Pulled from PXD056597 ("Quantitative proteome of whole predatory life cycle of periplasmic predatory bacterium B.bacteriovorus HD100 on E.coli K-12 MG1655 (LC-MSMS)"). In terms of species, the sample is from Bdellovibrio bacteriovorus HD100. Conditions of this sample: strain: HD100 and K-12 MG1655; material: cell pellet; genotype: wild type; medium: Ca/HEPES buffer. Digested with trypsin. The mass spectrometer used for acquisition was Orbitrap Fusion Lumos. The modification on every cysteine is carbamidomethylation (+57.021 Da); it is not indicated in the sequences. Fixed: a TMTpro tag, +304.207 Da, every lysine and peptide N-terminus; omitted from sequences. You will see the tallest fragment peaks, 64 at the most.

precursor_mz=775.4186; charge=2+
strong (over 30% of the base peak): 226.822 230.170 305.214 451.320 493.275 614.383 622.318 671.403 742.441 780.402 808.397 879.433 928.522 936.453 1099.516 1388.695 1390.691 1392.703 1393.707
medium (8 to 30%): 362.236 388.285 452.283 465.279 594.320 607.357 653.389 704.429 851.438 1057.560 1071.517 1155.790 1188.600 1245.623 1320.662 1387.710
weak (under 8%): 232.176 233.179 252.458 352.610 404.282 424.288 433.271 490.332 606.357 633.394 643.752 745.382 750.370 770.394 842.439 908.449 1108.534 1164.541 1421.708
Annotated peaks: y1+ +K at 451.320, y2+ +Y at 614.383, y3+ +G at 671.403, y4+ +A at 742.441, y5+ +W at 928.522, y6+ +E at 1057.560, y7+ +M at 1188.600, b1+ +G at 362.236, b2+ +M at 493.275, b3+ +E at 622.318, b4+ +W at 808.397, b5+ +A at 879.433, b6+ +G at 936.453, b7+ +Y at 1099.516, y3-H2O+ at 653.389, a2+ at 465.279, a3+ at 594.320, a4+ at 780.402, a5+ at 851.438, a7+ at 1071.517, tag ion at 305.214
Best match: GMEWAGYK [99%]
Modifications: only the fixed ones
Formula: C59[13C]14H110N12[15N]4O18S
Calculated mass: 1548.8256 Da
Precursor mass error: -1.9 ppm
Intensity explained: 55%
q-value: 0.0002
Observed mass: 1548.823 Da